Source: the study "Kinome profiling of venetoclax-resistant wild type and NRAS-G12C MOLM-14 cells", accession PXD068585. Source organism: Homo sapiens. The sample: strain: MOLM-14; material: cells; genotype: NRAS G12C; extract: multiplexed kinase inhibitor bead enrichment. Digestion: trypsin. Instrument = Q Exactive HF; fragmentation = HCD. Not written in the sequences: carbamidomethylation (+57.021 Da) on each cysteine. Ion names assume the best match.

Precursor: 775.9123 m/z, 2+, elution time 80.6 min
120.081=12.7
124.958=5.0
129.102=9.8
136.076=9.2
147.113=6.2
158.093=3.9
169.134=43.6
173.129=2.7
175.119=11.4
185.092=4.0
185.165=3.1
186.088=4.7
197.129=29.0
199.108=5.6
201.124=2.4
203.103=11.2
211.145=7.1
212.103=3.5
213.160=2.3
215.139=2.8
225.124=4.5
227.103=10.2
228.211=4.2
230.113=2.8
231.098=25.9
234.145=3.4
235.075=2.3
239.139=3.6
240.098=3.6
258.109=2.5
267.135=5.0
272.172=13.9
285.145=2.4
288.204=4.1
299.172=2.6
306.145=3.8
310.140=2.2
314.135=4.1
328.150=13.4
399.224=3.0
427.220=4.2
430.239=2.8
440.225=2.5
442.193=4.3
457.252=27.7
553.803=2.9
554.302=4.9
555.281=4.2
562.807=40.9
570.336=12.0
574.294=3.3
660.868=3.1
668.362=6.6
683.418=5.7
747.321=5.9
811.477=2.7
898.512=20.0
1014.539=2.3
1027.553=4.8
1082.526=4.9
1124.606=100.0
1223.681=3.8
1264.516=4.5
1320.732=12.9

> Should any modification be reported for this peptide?
Yes, as follows: deamidation on Q2.

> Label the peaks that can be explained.
175.119 = y1 +R, 457.252 = y4 +PGQ, 570.336 = y5 +L, 683.418 = y6 +L, 811.477 = y7 +Q, 898.512 = y8 +S, 1027.553 = y9 +E, 1124.606 = y10 +P, 562.807 = y10++, 1223.681 = y11 +V, 1320.732 = y12 +P, 660.868 = y12++, 231.098 = b2 +TQ[+0.9840], 328.150 = b3 +P, 427.220 = b4 +V, 158.093 = y1-NH3, 440.225 = y4-NH3, 553.803 = y10-H2O++, 310.140 = b3-H2O, 203.103 = a2, 399.224 = a4, 169.134 = int(PV-CO), 186.088 = int(GQ), 197.129 = int(PV), 199.108 = int(Q[+0.9840]P-CO), 211.145 = int(LP), 227.103 = int(Q[+0.9840]P), 314.135 = int(PES), 442.193 = int(PESQ), 555.281 = int(PESQL), 668.362 = int(PESQLL)

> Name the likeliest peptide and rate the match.
TQ[+0.9840]PVPESQLLPGQR, near certain

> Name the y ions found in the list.
y1, y4, y5, y6, y7, y8, y9, y10, y11 and y12.